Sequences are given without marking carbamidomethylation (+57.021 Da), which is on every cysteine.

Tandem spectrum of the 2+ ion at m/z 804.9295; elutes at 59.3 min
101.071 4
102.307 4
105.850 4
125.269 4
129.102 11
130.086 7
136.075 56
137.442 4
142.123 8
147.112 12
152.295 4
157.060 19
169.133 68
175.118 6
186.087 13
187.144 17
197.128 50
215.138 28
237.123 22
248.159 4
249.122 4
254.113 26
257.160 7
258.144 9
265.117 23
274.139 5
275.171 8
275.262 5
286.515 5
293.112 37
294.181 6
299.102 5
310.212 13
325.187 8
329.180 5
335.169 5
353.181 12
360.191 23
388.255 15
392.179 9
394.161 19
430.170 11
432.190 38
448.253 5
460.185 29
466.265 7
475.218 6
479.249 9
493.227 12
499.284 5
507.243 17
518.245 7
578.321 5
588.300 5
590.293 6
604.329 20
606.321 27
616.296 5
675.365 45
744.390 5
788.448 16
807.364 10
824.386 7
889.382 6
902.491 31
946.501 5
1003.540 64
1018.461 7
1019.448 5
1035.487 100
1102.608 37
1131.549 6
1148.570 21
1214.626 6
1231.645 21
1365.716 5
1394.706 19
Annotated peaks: 147.112 is y1; 275.171 is y2; 388.255 is y3; 604.329 is y5; 675.365 is y6; 788.448 is y7; 902.491 is y8; 1003.540 is y9; 1102.608 is y10; 1231.645 is y11; 1394.706 is y12; 215.138 is b2; 507.243 is b4; 129.102 is y1-H2O; 130.086 is y1-NH3; 257.160 is y2-H2O; 258.144 is y2-NH3; 499.284 is y4-H2O; 1214.626 is y11-NH3; 197.128 is b2-H2O; 360.191 is b3-H2O; 588.300 is b5-H2O; 187.144 is a2; 479.249 is a4; 237.123 is int(TY-CO); 265.117 is int(TY); 293.112 is int(YE); 329.180 is int(TNI); 392.179 is int(YEV); 394.161 is int(TYE); 493.227 is int(TYEV); 101.071 is imm. Q; 136.075 is imm. Y
Peptide candidates:
#1 ITYEVTNIASELQK: confident
Modifications: none
Formula: C71H117N17O25
Calculated mass: 1607.8407 Da
Precursor error: +2.4 ppm
Matched intensity: 55%
Cleavages seen: 11 of 13
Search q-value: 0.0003
Observed mass: 1607.844 Da

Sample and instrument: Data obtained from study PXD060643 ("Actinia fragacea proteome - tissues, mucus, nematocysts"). Species sampled: Actinia fragacea. Experimental condition: material: nematocysts; extract: SDT buffer protein extract, trypsin digest. Digested with trypsin. Measurements were performed with Q Exactive HF as the instrument.